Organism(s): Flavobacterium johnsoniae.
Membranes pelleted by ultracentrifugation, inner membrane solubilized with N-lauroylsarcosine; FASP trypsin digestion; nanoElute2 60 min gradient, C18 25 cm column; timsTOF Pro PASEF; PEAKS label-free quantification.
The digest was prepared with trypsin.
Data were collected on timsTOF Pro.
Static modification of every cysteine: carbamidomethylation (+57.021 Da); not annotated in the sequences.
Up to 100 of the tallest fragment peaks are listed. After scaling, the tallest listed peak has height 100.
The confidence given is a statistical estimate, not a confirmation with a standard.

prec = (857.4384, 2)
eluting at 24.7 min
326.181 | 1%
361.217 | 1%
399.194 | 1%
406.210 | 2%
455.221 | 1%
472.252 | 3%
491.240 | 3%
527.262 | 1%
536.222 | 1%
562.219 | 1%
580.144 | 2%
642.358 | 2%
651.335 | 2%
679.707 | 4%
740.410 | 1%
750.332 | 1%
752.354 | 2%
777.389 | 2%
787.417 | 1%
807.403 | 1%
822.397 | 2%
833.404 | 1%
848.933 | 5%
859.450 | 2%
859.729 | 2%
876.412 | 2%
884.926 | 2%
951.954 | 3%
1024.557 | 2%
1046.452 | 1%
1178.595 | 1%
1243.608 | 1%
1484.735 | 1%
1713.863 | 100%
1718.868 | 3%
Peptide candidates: {"TKNQPVANIGEAMQGR": "60%"}
Peak assignments:
b3-H2O	326.181
b4-NH3	455.221
b4	472.252
y4	491.240
b6-NH3	651.335
precursor-NH3++	848.933
y14	1484.735
precursor	1713.863